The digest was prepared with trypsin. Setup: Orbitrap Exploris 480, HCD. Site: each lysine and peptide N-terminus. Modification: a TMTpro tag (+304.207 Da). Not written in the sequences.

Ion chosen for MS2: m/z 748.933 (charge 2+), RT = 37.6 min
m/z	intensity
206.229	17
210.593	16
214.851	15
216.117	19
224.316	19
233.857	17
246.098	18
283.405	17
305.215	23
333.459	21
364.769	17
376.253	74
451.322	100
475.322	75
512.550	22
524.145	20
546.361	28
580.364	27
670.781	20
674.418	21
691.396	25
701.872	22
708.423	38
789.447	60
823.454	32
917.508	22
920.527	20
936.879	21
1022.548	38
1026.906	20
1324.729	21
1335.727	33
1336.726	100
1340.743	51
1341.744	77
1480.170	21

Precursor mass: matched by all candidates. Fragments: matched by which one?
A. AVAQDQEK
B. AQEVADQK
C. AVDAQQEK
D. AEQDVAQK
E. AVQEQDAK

Candidate A, AVAQDQEK. Matches among the b and y ions: 11 for A, 2 for B, 8 for C, 2 for D and 4 for E.

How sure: almost certain, 99%
Annotated peaks: 451.32 (y1); 580.36 (y2); 708.42 (y3); 823.45 (y4); 1022.55 (y6); 376.25 (b1); 475.32 (b2); 546.36 (b3); 674.42 (b4); 789.45 (b5); 917.51 (b6); 691.40 (y3-NH3); 305.22 (cleaved tag)